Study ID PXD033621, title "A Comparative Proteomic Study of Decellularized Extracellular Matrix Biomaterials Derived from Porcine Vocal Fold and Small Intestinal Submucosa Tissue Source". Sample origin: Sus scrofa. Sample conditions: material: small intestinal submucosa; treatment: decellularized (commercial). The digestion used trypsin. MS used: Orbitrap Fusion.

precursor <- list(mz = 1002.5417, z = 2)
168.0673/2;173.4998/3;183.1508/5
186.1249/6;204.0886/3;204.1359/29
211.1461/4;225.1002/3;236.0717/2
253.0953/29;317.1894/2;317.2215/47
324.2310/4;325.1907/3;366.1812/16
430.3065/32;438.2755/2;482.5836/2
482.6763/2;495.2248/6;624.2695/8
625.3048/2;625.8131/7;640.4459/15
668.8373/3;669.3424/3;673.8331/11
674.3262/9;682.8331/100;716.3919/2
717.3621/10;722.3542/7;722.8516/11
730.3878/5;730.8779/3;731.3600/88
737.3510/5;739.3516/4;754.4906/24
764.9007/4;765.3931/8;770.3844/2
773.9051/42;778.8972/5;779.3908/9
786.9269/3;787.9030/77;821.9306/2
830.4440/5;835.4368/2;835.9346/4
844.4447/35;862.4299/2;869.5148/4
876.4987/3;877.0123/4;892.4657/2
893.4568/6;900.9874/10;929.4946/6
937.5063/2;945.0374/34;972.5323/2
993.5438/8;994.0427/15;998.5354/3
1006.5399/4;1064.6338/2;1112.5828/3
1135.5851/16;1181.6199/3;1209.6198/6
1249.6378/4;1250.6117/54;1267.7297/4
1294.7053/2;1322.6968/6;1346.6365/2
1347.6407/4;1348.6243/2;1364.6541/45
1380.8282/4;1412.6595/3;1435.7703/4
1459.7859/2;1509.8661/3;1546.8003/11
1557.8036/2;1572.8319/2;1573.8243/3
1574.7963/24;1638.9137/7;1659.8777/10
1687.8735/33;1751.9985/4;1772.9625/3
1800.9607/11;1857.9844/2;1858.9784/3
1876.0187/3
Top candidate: DHIEEIRLEDNPIILGK
How sure: 99%
Competing matches: none
Chemical formula: C88H146N24O29; Calculated monoisotopic mass: 2003.0688 Da; Bond coverage: 16 of 16; Source protein: Mimecan (OGN, A0A8D0X3E2); Protein positions: 265-281; Taxon: Sus scrofa; Precursor neutral mass: 2003.069 Da
Ions assigned: 183.1508 is int. PI-28, 186.1249 is y2-18, 204.1359 is y2, 211.1461 is int. PI, 225.1002 is a2, 253.0953 is b2, 317.2215 is y3, 324.2310 is int. PII, 325.1907 is int. NPI, 366.1812 is b3, 430.3065 is y4, 438.2755 is int. NPII, 495.2248 is b4, 624.2695 is b5, 625.8131 is b10^2, 640.4459 is y6, 673.8331 is b11-18^2, 674.3262 is b11-17^2, 682.8331 is b11^2, 722.3542 is b12-18^2, 722.8516 is b12-17^2, 731.3600 is b12^2, 737.3510 is b6, 754.4906 is y7, 778.8972 is b13-18^2, 779.3908 is b13-17^2, 787.9030 is b13^2, 835.4368 is b14-18^2, 835.9346 is b14-17^2, 844.4447 is b14^2, 869.5148 is y8, 876.4987 is y15^2, 892.4657 is b15-17^2, 893.4568 is b7, 900.9874 is b15^2, 929.4946 is b16^2, 945.0374 is y16^2, 993.5438 is parent-18^2, 994.0427 is parent-17^2, 1006.5399 is b8, 1135.5851 is b9, 1250.6117 is b10, 1346.6365 is b11-18, 1347.6407 is b11-17, 1364.6541 is b11, 1380.8282 is y12, 1509.8661 is y13, 1546.8003 is a13, 1574.7963 is b13, 1638.9137 is y14, 1659.8777 is a14, 1687.8735 is b14, 1751.9985 is y15, 1772.9625 is a15, 1800.9607 is b15, 1857.9844 is b16, 1858.9784 is b16+i